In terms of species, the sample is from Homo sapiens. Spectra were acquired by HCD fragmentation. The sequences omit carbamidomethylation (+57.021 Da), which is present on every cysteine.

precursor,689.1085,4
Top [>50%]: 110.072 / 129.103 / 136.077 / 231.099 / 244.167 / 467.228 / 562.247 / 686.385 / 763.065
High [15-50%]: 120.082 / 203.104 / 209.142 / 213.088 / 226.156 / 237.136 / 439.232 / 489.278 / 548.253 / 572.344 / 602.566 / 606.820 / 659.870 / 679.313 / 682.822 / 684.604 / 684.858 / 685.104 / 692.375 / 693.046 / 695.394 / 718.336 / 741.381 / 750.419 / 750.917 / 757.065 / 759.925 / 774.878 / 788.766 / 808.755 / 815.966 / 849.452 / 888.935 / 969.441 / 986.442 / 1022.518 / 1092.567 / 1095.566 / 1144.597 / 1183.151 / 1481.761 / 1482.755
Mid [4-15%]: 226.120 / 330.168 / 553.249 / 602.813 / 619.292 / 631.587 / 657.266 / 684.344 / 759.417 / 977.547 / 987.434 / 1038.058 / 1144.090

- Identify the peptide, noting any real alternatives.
  TEVHPDYGSHIQALLDKYNAEKPK (confidence 99%)

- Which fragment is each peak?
  110.072: imm. H
763.065: y20+++
129.103: y1-H2O+
244.167: y2+
467.228: b4+
686.385: y6+
231.099: b2+
136.077: imm. Y
562.247: b10++
718.336: b13++
685.104: precursor-NH3++++ M+1
684.858: precursor-NH3++++
849.452: y7+
606.820: y21++++
439.232: a4+
226.156: y2-H2O+
682.822: b12++
237.136: int. VH
750.917: y13-NH3++
774.878: b14++
203.104: a2+
684.604: precursor-H2O++++
572.344: y5+
888.935: b16++
213.088: b2-H2O+
815.966: y14++
808.755: y21+++
659.870: y11++
1144.597: y20++ M+1
695.394: y12++
692.375: y18+++
489.278: y8++
986.442: b9+
1092.567: y9+
750.419: y13-H2O++
1095.566: y19++
209.142: int. VH-CO
679.313: b6+
1038.058: y18++
553.249: b10-H2O++
759.417: y13++
631.587: y22++++
1144.090: y20++
977.547: y8+
330.168: b3+
657.266: int. PDYGSH